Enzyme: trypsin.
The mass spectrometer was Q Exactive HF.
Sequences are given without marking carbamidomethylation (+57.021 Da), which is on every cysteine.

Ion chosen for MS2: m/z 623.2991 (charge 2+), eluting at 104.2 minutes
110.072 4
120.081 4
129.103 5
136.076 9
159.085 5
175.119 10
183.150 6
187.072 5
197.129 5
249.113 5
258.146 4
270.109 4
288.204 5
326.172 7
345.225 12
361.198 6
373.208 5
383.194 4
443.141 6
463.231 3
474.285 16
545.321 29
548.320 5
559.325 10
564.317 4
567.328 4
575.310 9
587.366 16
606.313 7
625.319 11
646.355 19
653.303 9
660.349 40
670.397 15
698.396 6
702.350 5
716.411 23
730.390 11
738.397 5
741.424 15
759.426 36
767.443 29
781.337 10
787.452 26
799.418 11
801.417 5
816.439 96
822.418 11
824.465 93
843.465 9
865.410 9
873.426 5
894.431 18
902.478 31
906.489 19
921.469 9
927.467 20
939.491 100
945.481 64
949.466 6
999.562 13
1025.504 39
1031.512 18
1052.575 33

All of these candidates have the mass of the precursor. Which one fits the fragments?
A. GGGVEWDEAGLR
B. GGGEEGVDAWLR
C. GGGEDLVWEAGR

Candidate B, GGGEEGVDAWLR.

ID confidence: 99%
Fragment matches:
m/z 175.119: y1
m/z 288.204: y2
m/z 474.285: y3
m/z 545.321: y4
m/z 660.349: y5
m/z 799.418: y7-NH3
m/z 816.439: y7
m/z 927.467: y8-H2O
m/z 945.481: y8